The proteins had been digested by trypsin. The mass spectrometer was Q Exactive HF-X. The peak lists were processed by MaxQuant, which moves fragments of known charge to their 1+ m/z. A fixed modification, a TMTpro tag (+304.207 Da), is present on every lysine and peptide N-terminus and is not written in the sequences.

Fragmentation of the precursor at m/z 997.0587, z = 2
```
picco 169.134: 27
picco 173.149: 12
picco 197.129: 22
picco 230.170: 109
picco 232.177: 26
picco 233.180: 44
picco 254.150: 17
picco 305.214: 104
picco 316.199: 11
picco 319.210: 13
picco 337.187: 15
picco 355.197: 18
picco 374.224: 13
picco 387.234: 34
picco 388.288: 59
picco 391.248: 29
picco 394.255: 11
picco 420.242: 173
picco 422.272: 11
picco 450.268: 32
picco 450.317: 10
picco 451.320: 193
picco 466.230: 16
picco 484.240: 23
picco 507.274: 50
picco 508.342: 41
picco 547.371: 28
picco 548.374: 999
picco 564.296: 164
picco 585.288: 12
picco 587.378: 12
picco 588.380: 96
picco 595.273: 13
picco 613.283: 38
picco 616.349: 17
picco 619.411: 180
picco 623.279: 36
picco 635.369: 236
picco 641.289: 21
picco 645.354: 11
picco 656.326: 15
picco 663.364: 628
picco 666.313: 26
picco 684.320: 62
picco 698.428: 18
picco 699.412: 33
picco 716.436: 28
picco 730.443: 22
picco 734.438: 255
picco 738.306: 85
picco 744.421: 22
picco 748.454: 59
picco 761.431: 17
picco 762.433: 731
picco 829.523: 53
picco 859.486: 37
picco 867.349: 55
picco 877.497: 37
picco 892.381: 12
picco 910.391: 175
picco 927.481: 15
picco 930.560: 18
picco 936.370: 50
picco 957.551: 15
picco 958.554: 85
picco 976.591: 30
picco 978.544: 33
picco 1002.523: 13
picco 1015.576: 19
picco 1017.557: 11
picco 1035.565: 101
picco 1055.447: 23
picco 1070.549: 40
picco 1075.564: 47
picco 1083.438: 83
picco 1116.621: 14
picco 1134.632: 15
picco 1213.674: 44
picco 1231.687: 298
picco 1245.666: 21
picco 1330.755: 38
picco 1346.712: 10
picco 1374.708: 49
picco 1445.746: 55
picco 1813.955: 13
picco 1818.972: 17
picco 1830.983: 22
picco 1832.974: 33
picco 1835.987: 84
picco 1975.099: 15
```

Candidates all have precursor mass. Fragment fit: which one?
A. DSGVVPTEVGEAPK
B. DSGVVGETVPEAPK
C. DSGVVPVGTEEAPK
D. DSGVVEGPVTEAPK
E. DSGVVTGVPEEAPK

The answer is C. Matched ions (b and y): 17 for A, 15 for B, 23 for C, 15 for D and 17 for E.

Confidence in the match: 99%
Fragment ions:
m/z 451.320: y1
m/z 548.374: y2
m/z 619.411: y3
m/z 748.454: y4
m/z 877.497: y5
m/z 978.544: y6
m/z 1035.565: y7
m/z 1134.632: y8
m/z 1231.687: y9
m/z 616.349: y9++
m/z 1330.755: y10
m/z 420.242: b1
m/z 507.274: b2
m/z 564.296: b3
m/z 663.364: b4
m/z 762.433: b5
m/z 859.486: b6
m/z 958.554: b7
m/z 1015.576: b8
m/z 1116.621: b9
m/z 1245.666: b10
m/z 1374.708: b11
m/z 1445.746: b12
m/z 730.443: y4-H2O
m/z 1017.557: y7-H2O
m/z 1213.674: y9-H2O
m/z 645.354: b4-H2O
m/z 744.421: b5-H2O
m/z 635.369: a4
m/z 734.438: a5
m/z 930.560: a7
m/z 1346.712: a11
m/z 169.134: int. VP-CO
m/z 197.129: int. VP
m/z 254.150: int. PVG
m/z 355.197: int. PVGT
m/z 484.240: int. PVGTE
m/z 613.283: int. PVGTEE
m/z 305.214: intact tag